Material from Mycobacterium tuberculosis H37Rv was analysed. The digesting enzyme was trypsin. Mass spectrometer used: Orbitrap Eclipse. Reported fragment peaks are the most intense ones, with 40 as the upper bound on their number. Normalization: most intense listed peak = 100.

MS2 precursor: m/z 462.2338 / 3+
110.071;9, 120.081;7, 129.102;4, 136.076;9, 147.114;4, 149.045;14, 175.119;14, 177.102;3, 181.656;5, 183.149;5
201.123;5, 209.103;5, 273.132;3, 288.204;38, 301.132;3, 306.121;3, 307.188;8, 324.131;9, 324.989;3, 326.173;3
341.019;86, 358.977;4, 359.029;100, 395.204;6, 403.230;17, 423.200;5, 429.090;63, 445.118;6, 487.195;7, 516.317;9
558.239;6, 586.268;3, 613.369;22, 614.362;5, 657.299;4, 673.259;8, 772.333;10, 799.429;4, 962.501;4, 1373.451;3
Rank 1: VDAHYADPLDLR [firm, 99%]
PTMs: none
Chemical formula: C61H93N17O20
Monoisotopic mass: 1383.6783 Da
Error: +0.9 ppm
Matched intensity: 34%
Cleavages seen: 8 of 11
Protein match: Uncharacterized protein Rv2567 (Rv2567, P9WL97)
Observed mass: 1383.680 Da
Order taken from the database: V1-H4
Fragment ions:
110.071;9 <H immonium>, 120.081;7 <unassigned>, 129.102;4 <unassigned>, 136.076;9 <Y immonium>, 147.114;4 <unassigned>, 149.045;14 <unassigned>, 175.119;14 <y1>, 177.102;3 <unassigned>, 181.656;5 <unassigned>, 183.149;5 <unassigned>
201.123;5 <unassigned>, 209.103;5 <unassigned>, 273.132;3 <unassigned>, 288.204;38 <y2>, 301.132;3 <unassigned>, 306.121;3 <unassigned>, 307.188;8 <y5 2+>, 324.131;9 <DAH internal>, 324.989;3 <unassigned>, 326.173;3 <DPL internal>
341.019;86 <unassigned>, 358.977;4 <unassigned>, 359.029;100 <unassigned>, 395.204;6 <a4>, 403.230;17 <y3>, 423.200;5 <b4>, 429.090;63 <unassigned>, 445.118;6 <unassigned>, 487.195;7 <DAHY internal>, 516.317;9 <y4>
558.239;6 <unassigned>, 586.268;3 <b5>, 613.369;22 <y5>, 614.362;5 <unassigned>, 657.299;4 <b6>, 673.259;8 <unassigned>, 772.333;10 <b7>, 799.429;4 <y7>, 962.501;4 <y8>, 1373.451;3 <unassigned>